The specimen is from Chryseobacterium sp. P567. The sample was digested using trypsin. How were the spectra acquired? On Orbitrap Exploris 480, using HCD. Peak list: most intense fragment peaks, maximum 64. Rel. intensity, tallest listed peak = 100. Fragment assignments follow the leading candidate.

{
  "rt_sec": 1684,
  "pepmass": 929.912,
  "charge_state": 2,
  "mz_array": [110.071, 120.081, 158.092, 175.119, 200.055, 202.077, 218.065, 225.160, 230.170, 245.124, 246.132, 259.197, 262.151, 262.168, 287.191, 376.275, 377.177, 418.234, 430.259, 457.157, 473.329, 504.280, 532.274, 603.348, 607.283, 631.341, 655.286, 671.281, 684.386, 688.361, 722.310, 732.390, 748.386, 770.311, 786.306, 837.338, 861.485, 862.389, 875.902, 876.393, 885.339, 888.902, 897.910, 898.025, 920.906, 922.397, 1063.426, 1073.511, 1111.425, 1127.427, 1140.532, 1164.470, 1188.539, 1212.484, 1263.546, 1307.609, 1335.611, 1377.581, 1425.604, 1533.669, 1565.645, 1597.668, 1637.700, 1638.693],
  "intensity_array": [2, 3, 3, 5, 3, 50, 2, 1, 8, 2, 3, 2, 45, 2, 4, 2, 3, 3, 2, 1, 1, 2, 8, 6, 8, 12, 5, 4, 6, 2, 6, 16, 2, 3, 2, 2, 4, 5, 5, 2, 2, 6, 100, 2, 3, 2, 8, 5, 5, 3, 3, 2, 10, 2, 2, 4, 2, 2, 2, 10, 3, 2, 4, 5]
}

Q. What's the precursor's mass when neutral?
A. A neutral mass of 1857.809 Da follows from (m/z − 1.00728) × 2.

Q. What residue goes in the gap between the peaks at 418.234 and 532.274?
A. Gap: 114.040 | Match: asparagine (N) | Residue mass: 114.043

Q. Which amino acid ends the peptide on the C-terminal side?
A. R, that is, arginine.

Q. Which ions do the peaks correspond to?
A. y1 175.119 | y2 262.151 | y3 377.177 | y5 671.281 | y6 786.306 | y9 1127.427 | b1 287.191 | b2 418.234 | b3 532.274 | b4 631.341 | b5 732.390 | b8 1073.511 | b9 1188.539 | b10 1335.611 | b12 1597.668 | y1-NH3 158.092 | y2-NH3 245.124 | y5-CH4SO 607.283 | y6-CH4SO 722.310 | y7-CH4SO 837.338 | y9-CH4SO 1063.426 | y11-CH4SO 1263.546 | y12-CH4SO 1377.581 | b12-CH4SO 1533.669 | a1 259.197 | a3 504.280 | a4 603.348 | a10 1307.609 | prec-CH4SO(2+) 897.910 | prec-H2O(2+) 920.906 | internal PEDD 457.157 | imm(F) 120.081 | whole tag 230.170

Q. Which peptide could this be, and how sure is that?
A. [TMT6plex]-GMNVTPEDDFM[Oxidation]DSR [99%]

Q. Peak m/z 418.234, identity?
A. Assignment for m/z 418.234: b2, i.e. the first 2 residues (GM), charge 1+.